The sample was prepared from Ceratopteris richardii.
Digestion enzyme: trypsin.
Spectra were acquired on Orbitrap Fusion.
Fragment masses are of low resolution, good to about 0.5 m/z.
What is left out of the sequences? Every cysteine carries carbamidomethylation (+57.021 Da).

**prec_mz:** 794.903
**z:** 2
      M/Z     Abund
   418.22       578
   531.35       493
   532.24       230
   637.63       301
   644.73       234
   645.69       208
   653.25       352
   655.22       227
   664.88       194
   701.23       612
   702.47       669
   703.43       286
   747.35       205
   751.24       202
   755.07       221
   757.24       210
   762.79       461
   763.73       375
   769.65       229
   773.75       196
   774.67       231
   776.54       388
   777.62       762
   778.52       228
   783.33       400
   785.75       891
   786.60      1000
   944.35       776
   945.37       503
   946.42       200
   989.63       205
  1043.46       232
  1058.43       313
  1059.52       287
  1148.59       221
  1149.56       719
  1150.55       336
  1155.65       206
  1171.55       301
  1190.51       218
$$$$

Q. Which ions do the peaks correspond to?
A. y3 (418.22), y4 (531.35), y6 (701.23), y8 (944.35), y9 (1043.46), y10 (1190.51), y11²⁺ (653.25), b10 (1058.43), b11 (1171.55), parent-H2O²⁺ (785.75), y4 iso1 (532.24)

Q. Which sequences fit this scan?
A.
  IAVDM[+15.9949]VNEGLINER (0.99)